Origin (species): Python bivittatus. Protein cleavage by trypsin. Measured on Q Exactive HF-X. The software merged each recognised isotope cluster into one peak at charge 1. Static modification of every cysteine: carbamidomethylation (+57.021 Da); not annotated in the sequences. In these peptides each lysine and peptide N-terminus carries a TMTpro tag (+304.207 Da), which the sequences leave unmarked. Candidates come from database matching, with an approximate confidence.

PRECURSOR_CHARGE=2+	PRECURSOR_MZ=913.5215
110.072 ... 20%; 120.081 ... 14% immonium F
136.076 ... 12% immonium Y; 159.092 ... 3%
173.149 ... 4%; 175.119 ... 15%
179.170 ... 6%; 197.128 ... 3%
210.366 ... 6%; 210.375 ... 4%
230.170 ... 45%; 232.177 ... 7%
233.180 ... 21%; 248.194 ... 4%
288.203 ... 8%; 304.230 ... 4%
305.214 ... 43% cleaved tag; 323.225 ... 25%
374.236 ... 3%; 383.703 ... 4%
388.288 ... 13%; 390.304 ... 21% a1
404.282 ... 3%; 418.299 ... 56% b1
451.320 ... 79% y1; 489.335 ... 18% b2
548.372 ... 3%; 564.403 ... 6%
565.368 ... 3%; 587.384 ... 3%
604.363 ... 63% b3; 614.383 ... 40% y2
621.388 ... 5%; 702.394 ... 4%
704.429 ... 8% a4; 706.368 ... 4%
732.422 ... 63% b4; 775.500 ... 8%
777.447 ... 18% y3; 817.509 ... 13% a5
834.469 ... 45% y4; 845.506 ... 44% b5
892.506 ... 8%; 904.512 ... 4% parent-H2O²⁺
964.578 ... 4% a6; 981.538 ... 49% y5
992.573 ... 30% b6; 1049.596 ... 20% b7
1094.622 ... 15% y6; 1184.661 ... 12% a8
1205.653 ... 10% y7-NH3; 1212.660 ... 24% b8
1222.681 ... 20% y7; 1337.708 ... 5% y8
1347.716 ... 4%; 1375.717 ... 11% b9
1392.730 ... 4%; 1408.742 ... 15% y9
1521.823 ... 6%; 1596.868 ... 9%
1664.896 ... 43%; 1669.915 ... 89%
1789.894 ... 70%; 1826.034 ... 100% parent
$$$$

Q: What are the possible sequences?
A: LADQIFGYYK (prob. 99%)

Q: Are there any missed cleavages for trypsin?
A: Count: 0.

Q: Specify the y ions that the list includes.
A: y1, y2, y3, y4, y5, y6, y7, y8 and y9.